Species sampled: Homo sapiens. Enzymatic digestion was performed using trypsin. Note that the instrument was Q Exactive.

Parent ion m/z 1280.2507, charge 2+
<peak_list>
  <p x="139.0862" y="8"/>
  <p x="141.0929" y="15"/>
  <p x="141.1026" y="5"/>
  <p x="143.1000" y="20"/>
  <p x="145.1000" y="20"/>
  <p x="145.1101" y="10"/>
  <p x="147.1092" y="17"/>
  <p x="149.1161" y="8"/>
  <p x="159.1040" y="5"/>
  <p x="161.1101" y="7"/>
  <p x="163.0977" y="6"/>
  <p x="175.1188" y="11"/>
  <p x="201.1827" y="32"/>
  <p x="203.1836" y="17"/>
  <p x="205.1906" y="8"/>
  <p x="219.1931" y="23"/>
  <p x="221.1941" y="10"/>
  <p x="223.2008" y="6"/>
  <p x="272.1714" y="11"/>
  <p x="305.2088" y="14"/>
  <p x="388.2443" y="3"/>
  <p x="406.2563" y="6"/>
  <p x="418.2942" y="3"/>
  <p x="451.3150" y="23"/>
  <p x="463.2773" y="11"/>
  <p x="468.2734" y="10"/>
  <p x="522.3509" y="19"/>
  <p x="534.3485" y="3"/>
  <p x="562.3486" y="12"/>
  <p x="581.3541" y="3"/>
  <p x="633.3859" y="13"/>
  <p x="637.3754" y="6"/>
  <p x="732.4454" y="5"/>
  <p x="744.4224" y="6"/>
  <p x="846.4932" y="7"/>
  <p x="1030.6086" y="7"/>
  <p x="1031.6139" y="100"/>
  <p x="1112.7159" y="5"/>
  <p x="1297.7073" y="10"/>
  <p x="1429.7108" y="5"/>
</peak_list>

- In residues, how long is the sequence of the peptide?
  16 residues.

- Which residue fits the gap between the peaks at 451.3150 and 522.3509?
  They sit 71.0359 apart, and that matches alanine (A) (residue mass 71.0371).

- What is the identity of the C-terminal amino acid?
  K (lysine).

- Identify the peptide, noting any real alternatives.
  (+304.21)-TGVAVNK(+304.21)PAEFTVDAK(+304.21) [0.99]

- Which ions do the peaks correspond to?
  y(1)+ = 451.3150, y(2)+ = 522.3509, y(3)+ = 637.3754, b(1)+ = 406.2563, b(2)+ = 463.2773, b(3)+ = 562.3486, b(4)+ = 633.3859, b(5)+ = 732.4454, b(6)+ = 846.4932, a(3)+ = 534.3485, intact tag = 305.2088

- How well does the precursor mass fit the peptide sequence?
  The computed m/z is 1280.2491; the error is therefore +1.3 ppm.